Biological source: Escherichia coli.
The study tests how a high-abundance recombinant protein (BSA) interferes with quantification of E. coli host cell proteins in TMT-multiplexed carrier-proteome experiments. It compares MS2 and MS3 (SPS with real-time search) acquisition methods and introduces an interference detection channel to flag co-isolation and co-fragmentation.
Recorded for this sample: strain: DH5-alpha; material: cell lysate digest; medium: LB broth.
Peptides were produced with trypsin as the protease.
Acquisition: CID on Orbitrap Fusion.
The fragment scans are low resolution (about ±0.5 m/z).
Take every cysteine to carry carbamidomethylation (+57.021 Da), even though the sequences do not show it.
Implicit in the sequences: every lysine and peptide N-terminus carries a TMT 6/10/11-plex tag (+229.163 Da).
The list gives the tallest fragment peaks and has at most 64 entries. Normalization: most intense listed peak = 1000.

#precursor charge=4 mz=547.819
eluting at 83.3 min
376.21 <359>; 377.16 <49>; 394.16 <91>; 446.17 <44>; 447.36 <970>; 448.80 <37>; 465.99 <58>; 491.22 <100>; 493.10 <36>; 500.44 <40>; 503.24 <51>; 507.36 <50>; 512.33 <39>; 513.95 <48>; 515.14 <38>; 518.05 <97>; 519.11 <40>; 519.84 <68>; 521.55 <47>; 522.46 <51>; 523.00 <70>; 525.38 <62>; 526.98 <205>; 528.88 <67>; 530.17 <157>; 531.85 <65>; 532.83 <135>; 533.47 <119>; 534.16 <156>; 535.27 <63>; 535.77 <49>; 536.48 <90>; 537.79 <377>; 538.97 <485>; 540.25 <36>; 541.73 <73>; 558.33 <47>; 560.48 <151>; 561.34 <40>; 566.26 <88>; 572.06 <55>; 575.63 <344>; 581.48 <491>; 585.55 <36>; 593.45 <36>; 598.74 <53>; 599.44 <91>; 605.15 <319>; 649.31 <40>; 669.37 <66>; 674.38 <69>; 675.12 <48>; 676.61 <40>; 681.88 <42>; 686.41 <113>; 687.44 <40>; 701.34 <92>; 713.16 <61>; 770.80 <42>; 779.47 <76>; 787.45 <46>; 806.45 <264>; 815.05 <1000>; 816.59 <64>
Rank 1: LVMLTGDNPTTANAIAK
Probability: 90%
Also possible: none close
Modifications: only the fixed ones
Monoisotopic mass: 2187.2339 Da
Share of listed intensity explained: 39%
Source protein: Copper-exporting P-type ATPase (copA, Q8XD24)
Position in protein: 669-685
Precursor neutral mass: 2187.247 Da
Order taken from the database: L1-L4, G6-N8, P9-A14
Ion assignments:
815.05 → b14 2+
447.36 → y2
537.79 → b8 2+
376.21 → y1
560.48 → y3
686.41 → b4
701.34 → y12 2+
377.16 → y1 M+1
787.45 → b5
687.44 → b4 M+1
561.34 → y3 M+1